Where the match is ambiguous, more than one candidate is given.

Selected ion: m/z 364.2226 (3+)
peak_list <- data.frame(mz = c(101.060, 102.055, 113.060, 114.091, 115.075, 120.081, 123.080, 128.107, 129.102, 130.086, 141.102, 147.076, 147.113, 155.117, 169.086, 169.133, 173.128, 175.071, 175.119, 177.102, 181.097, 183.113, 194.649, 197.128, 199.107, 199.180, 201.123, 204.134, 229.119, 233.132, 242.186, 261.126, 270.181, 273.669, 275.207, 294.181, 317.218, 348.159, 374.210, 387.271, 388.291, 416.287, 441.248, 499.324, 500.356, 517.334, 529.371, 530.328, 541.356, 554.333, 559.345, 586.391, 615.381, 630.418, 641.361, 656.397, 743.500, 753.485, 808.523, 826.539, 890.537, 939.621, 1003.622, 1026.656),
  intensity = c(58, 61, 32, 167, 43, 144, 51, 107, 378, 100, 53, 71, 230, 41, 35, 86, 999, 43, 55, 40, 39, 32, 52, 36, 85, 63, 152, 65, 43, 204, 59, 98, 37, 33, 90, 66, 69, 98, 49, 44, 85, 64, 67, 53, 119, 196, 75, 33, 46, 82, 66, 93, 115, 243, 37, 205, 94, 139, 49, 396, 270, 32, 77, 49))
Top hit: SIM(+15.99)LLELKK [0.50]; SIM(+15.99)LIELKK [0.50]
Leucine and isoleucine cannot be told apart here.
Identified fragments (first sequence):
147.11 y1
275.21 y2
388.29 y3
194.65 y3++
517.33 y4
630.42 y5
743.50 y6
890.54 y7
1003.62 y8
201.12 b2
348.16 b3
129.10 y1-H2O
130.09 y1-NH3
499.32 y4-H2O
826.54 y7-CH4SO
939.62 y8-CH4SO
183.11 b2-H2O
173.13 a2
233.13 internal IM(+15.99)-CO
242.19 internal LK
261.13 internal IM(+15.99)
374.21 internal IM(+15.99)L
102.06 imm. E

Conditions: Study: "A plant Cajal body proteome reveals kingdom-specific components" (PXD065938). The sample material stems from Nicotiana benthamiana. Sample conditions: material: leaf nuclear fractions and isolated Cajal bodies; extract: fluorescence-activated sorted nuclei and particles, crosslink reversed; method: label-free, Orbitrap Exploris 480, top20 HCD; pooled peak list. Enzyme used for proteolysis: trypsin. Peaks come from MaxQuant's processed lists, in which most multiply charged fragments are given as 1+.